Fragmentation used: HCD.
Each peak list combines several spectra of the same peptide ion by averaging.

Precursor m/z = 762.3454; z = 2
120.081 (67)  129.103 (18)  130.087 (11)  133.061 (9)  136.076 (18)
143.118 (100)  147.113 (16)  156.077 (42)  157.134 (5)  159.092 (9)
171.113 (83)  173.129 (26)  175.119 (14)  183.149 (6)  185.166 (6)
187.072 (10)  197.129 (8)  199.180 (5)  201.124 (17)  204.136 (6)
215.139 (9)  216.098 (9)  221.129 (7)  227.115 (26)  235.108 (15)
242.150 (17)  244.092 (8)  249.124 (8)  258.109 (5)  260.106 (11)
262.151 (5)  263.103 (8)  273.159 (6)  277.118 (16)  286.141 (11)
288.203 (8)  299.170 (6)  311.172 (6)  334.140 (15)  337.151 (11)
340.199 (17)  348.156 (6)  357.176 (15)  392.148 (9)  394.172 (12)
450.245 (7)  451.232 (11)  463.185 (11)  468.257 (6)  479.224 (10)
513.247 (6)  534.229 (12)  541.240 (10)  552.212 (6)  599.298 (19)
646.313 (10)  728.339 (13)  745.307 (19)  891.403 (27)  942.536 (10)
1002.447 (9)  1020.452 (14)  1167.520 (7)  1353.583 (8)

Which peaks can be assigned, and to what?
120.081 imm F | 136.076 imm Y | 143.118 a2 | 156.077 y1 | 171.113 b2 | 187.072 int AD | 227.115 y2 | 235.108 int DF-CO | 242.150 b3 | 249.124 int FE-CO | 260.106 int MQ | 263.103 int DF | 277.118 int FE | 286.141 int VAD | 334.140 int ADF | 340.199 y3 | 357.176 b4 | 392.148 int DFE | 450.245 y4-H2O | 451.232 y4-NH3 | 463.185 int ADFE | 468.257 y4 | 552.212 int YEMQ | 599.298 y5 | 728.339 y6 | 891.403 y7 | 1002.447 y8-H2O | 1020.452 y8 | 1167.520 y9 | 1353.583 y11

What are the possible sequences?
{"AVADFEYEMQLAH": "99%"}

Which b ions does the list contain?
b2, b3 and b4.

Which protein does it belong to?
Phosphopantetheine adenylyltransferase (coaD, P0A6I6), residues 92 to 104.

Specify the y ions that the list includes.
y1, y2, y3, y4, y5, y6, y7, y8, y9 and y11.